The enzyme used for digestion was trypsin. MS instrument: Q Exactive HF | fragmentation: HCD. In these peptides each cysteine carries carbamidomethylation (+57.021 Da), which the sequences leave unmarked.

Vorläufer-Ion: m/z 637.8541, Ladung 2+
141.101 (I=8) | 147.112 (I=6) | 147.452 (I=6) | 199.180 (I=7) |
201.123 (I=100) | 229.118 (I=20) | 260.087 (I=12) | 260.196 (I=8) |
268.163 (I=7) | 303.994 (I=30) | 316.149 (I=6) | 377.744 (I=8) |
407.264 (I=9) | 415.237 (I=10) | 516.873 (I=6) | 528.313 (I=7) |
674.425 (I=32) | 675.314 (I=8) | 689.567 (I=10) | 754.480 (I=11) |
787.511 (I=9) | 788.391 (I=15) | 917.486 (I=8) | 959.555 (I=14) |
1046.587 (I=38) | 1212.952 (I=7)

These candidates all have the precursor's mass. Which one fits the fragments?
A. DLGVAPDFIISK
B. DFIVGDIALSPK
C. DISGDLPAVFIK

C fits best. Matched b and y ions stand at 3 for A, 1 for B and 9 for C.

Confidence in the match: 99%
Matched peaks:
  201.123 a2
  1046.587 y10
  674.425 y6
  229.118 b2
  959.555 y9
  260.087 internal SGD
  415.237 internal PAVF
  407.264 y3
  787.511 y7
  260.196 y2
  147.112 y1
  316.149 b3